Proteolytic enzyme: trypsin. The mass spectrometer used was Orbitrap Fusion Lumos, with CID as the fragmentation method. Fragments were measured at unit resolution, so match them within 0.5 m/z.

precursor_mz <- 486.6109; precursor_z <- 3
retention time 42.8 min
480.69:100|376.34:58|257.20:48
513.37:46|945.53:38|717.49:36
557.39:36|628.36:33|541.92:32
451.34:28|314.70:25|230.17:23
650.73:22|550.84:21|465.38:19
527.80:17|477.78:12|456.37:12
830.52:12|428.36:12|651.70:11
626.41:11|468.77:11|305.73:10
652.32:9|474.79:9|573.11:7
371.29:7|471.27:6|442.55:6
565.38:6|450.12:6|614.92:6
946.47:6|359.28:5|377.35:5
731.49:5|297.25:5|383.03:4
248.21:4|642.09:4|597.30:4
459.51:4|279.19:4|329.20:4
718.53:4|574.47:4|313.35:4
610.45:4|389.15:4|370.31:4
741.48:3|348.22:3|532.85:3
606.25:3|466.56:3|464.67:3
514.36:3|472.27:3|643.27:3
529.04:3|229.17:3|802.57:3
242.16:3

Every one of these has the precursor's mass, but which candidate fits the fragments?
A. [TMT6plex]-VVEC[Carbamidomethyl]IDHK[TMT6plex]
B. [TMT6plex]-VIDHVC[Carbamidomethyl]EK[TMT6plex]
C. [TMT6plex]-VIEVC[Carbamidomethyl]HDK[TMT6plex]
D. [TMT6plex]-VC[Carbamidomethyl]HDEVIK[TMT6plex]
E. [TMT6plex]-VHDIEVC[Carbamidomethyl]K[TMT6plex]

A, [TMT6plex]-VVEC[Carbamidomethyl]IDHK[TMT6plex]. Ion matches (b and y): 16 for A, 8 for B, 8 for C, 10 for D and 6 for E.

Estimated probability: 99%
Marked peaks:
257.20,y_2(2+)
314.70,y_3(2+)
329.20,b_1
376.34,y_1
377.35,y_1 iso1
428.36,b_2
451.34,y_5(2+)
480.69,precursor-H2O(3+)
513.37,y_2
514.36,y_2 iso1
541.92,b_7(2+)
557.39,b_3
565.38,y_7(2+)
610.45,y_3-H2O
628.36,y_3
717.49,b_4
718.53,b_4 iso1
741.48,y_4
830.52,b_5
945.53,b_6
946.47,b_6 iso1